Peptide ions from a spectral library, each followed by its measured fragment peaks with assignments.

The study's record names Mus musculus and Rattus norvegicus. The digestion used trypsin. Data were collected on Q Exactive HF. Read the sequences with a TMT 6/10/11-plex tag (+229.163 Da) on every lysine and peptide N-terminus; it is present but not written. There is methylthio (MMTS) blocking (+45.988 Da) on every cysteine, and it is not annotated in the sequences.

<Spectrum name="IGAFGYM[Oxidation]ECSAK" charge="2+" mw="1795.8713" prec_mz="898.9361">
<peak_mz>120.080 136.075 173.149 176.159 186.152 188.159 229.165 230.169 233.126 261.122 315.257 343.252 376.273 377.236 400.273 443.315 447.311 471.310 523.340 534.340 590.382 610.371 618.377 675.398 683.337 733.884 734.383 768.442 783.417 783.915 810.466 825.460 825.937 834.443 838.457 857.935 866.433 866.939 875.959 885.468 889.932 891.421 895.416 924.528 1025.570 1115.505 1126.623 1127.626 1207.650 1262.568 1390.636 1454.629 1574.747 1575.742 1578.765 1639.745 1641.751 1642.750</peak_mz>
<abundance>64 44 12 28 34 59 11 510 33 10 129 109 100 12 100 49 49 96 11 22 41 21 60 53 20 33 59 32 11 46 65 85 22 27 29 32 91 999 30 20 10 35 26 26 12 37 23 30 10 20 38 23 30 58 45 27 11 23</abundance>
<label>"imm F" "imm Y" "" "" "" "" "" "cleaved tag" "" "" "a1" "b1" "y1" "" "b2" "a3" "y2" "b3" "" "y3" "a4" "" "b4" "b5" "y4" "" "" "" "" "" "a6" "" "" "" "b6" "" "" "parent-CH4SO++" "" "" "parent-H2O++" "" "y6-CH4SO" "" "" "y8-CH4SO" "" "" "" "y9-CH4SO" "" "y11" "" "" "" "" "" ""</label>
</Spectrum>
ID confidence: firm

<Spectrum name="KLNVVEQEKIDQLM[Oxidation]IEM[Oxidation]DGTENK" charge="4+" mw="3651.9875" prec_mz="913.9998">
<peak_mz>188.159 230.169 280.218 313.241 336.760 376.273 393.781 407.778 443.314 457.312 473.290 490.315 506.847 571.367 571.867 586.031 587.424 619.357 635.396 662.069 704.754 705.090 720.403 733.453 742.450 770.128 777.427 791.461 814.552 829.154 850.838 871.838 872.169 878.542 882.001 882.248 889.239 892.449 893.499 893.750 893.996 898.000 898.250 905.245 909.494 909.749 909.997 935.086 938.187 959.862 975.488 992.598 1039.483 1056.632 1104.530 1113.171 1144.623 1154.688 1168.539 1186.693 1243.237 1276.251 1307.754 1308.751</peak_mz>
<abundance>115 999 86 56 75 247 118 277 219 134 60 300 175 88 90 65 120 329 90 336 101 155 135 62 268 100 317 452 110 112 84 66 222 67 71 145 59 275 68 159 168 449 558 95 95 276 285 73 59 113 141 152 142 103 74 156 66 72 108 171 131 62 67 141</abundance>
<label>"" "cleaved tag" "" "" "" "y1" "" "b3++" "" "b4++" "y2-NH3" "y2" "b5++" "b6++" "b6++ 13C" "b9+++" "b1" "y3" "b7++" "b11+++" "b12+++" "b12+++ 13C" "y4" "" "b13+++" "" "y5" "b14+++" "b3" "b15+++" "" "" "b16+++" "b9++" "" "" "" "y6" "" "" "" "parent-CH4SO++++" "parent-CH4SO++++ 13C" "" "parent-H2O++++" "parent-NH3++++" "parent-NH3++++ 13C" "b10++" "" "" "y7-CH4SO" "b11++" "y7" "b12++" "y8-CH4SO" "b13++" "" "" "y8" "b14++" "b15++" "" "b16++" ""</label>
</Spectrum>
ID confidence: firm

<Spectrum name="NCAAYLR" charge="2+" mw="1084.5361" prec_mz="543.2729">
<peak_mz>110.071 112.086 115.086 116.070 120.080 136.075 156.112 158.091 171.112 173.148 175.118 176.158 183.148 186.152 188.159 207.111 229.128 230.169 235.106 249.158 266.112 271.174 273.210 288.201 301.205 315.256 331.216 343.253 344.211 376.273 386.294 402.253 414.289 456.334 465.211 471.309 471.778 475.341 488.336 493.208 521.995 522.325 534.801 536.249 564.243 565.315 571.372 587.348 599.368 607.284 635.280 685.420 685.478 713.410 716.390 735.450 735.948 736.457 798.343 817.436 914.485 928.410 930.421 931.417</peak_mz>
<abundance>149 73 74 89 133 434 82 138 46 61 419 51 32 63 97 59 80 999 64 66 80 81 151 56 220 85 54 131 199 242 48 69 170 54 75 163 128 107 88 214 116 82 47 71 207 64 80 86 165 52 341 40 130 100 80 77 78 95 272 62 96 141 136 152</abundance>
<label>"" "imm R-NH3" "" "" "" "imm Y" "" "y1-NH3" "" "" "y1" "" "" "" "" "" "" "cleaved tag" "" "" "" "y2-NH3" "" "y2" "" "" "" "" "b1" "" "" "" "" "" "a2" "" "" "" "" "b2" "" "" "" "a3" "b3" "" "" "" "" "a4" "b4" "" "" "" "" "" "" "" "b5" "" "" "" "" ""</label>
</Spectrum>
ID confidence: firm

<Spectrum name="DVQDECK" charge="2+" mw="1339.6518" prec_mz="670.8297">
<peak_mz>110.071 116.070 120.080 136.075 155.081 158.092 165.674 167.054 167.080 168.054 169.051 173.149 175.118 176.159 186.152 188.159 225.041 227.038 230.169 240.095 244.012 248.084 248.179 273.211 285.007 301.242 331.216 345.194 359.026 359.211 360.026 361.023 376.273 416.267 444.262 463.304 480.311 572.322 590.247 638.820 639.367 654.312 687.347 769.335 897.391 1183.529 1185.535 1186.542</peak_mz>
<abundance>94 18 47 107 33 28 20 103 28 26 46 30 103 28 107 109 43 32 999 33 25 23 47 153 36 29 34 324 123 124 152 280 187 35 48 32 46 46 34 131 45 99 170 41 40 127 85 192</abundance>
<label>"" "" "" "" "" "" "" "" "" "" "" "" "" "" "" "" "" "" "cleaved tag" "" "" "" "" "" "" "" "" "b1" "" "" "" "" "y1" "a2" "b2" "" "" "b3" "" "" "" "y3" "b4" "y4" "y5" "" "" ""</label>
</Spectrum>
ID confidence: firm

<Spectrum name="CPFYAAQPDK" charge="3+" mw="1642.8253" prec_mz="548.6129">
<peak_mz>110.071 115.086 116.070 119.049 120.080 136.075 161.044 173.149 175.118 176.159 186.152 188.159 200.102 201.086 209.091 217.132 227.101 230.169 248.179 285.693 294.680 315.258 324.116 329.236 343.252 349.704 351.170 376.273 377.234 379.165 381.161 389.248 456.335 458.279 473.292 473.325 476.219 476.960 490.360 491.299 527.627 528.843 558.341 570.377 587.348 588.353 595.290 620.885 623.284 642.399 656.418 670.916 683.463 687.382 699.384 731.435 754.462 758.352 781.364 786.348 829.389 857.387 860.481 928.421</peak_mz>
<abundance>100 38 43 33 129 650 124 26 125 36 36 73 83 25 41 36 79 999 33 40 102 61 34 37 119 25 106 604 27 295 32 33 29 71 30 255 68 27 30 184 55 36 67 86 39 658 203 28 462 27 30 27 35 120 111 27 89 133 28 335 33 187 28 68</abundance>
<label>"" "" "" "" "imm F" "imm Y" "" "" "" "" "" "" "AQ internal" "" "" "" "" "cleaved tag" "" "" "y3++" "" "" "" "" "y4-H2O++" "a1" "y1" "" "b1" "" "" "" "" "y2-H2O" "" "b2" "" "" "y2" "" "" "" "" "" "y3" "a3" "" "b3" "" "" "" "" "" "y4-NH3" "" "" "a4" "" "b4" "a5" "b5" "" "b6"</label>
</Spectrum>
ID confidence: firm

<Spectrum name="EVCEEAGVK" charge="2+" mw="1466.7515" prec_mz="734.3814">
<peak_mz>110.071 173.149 175.155 186.152 188.159 221.159 225.397 230.169 259.089 288.201 331.216 359.210 375.269 376.273 430.284 458.278 532.362 538.835 603.399 607.276 701.923 732.439 736.316 861.486 865.357 936.393 958.049 993.420 1010.477 1092.377 1092.489 1108.951 1109.545 1309.624 1310.625 1312.635 1313.640</peak_mz>
<abundance>19 30 29 66 117 33 29 999 36 31 427 492 35 203 63 224 99 35 135 67 167 114 154 48 160 49 46 206 53 45 102 41 182 183 241 182 233</abundance>
<label>"" "" "" "" "" "" "" "cleaved tag" "EE internal" "" "a1" "b1" "" "y1" "a2" "b2" "y3" "" "y4" "b3" "" "y5" "b4" "y6" "b5" "b6" "" "b7" "y7" "" "b8" "" "y8" "" "" "" ""</label>
</Spectrum>
ID confidence: firm